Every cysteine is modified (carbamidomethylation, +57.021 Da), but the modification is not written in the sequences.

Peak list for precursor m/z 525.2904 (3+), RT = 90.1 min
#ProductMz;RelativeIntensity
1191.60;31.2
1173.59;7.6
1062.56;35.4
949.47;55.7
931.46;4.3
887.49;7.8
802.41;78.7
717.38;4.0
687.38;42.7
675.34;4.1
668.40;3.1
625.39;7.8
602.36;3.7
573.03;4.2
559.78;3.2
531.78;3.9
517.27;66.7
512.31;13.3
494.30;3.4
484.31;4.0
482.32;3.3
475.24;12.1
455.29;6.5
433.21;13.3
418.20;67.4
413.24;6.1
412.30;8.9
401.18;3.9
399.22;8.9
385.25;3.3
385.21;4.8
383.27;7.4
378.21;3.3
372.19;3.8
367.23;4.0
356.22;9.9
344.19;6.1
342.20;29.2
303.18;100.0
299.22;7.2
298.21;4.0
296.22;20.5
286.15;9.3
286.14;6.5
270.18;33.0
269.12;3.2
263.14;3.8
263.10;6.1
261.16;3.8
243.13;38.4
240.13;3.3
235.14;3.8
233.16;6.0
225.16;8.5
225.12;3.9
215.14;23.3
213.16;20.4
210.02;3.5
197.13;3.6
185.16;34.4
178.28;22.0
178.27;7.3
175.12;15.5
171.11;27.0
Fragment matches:
171.11 → b2+
175.12 → y1+
185.16 → int. IV-CO
213.16 → int. IV
215.14 → int. IE-CO
225.12 → int. IE-H2O
233.16 → int. LF-CO
243.13 → int. IE
261.16 → int. LF
263.10 → int. FD
270.18 → b3+
286.14 → int. DK[Acetyl]
286.15 → y2-NH3+
303.18 → y2+
342.20 → int. VIE
344.19 → y5++
356.22 → int. IEL
383.27 → b4+
385.21 → int. DK[Acetyl]V
401.18 → y3-NH3+
418.20 → y3+
433.21 → int. FDK[Acetyl]
455.29 → int. IVIE
475.24 → y7++
484.31 → a5+
494.30 → b5-H2O+
512.31 → b5+
517.27 → y4+
531.78 → y8++
625.39 → b6+
687.38 → y5+
802.41 → y6+
887.49 → b8+
931.46 → y7-H2O+
949.47 → y7+
1062.56 → y8+
1173.59 → y9-H2O+
1191.60 → y9+
Top candidate: GIVIELFDK[Acetyl]VDQR (0.90)
PTMs: acetylation on K9 | Elemental formula: C71H116N18O22 | Calculated mass: 1572.8512 Da | Bond coverage: 11 of 12 | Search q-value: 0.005 | Residues the ladder does not order: G1-I2

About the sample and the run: The sample was obtained from Saccharomyces cerevisiae. The sample: run type: fraction series; material: purified MCM2-7 double hexamer-Sld3/Sld7 protein complex; treatment: BS3 crosslinking; dose: 5 mM BS3; extract: tryptic peptides, size exclusion enriched crosslinked peptides; fraction: SEC fraction 10. The protease used was trypsin. Instrument for these spectra: Orbitrap Fusion Lumos.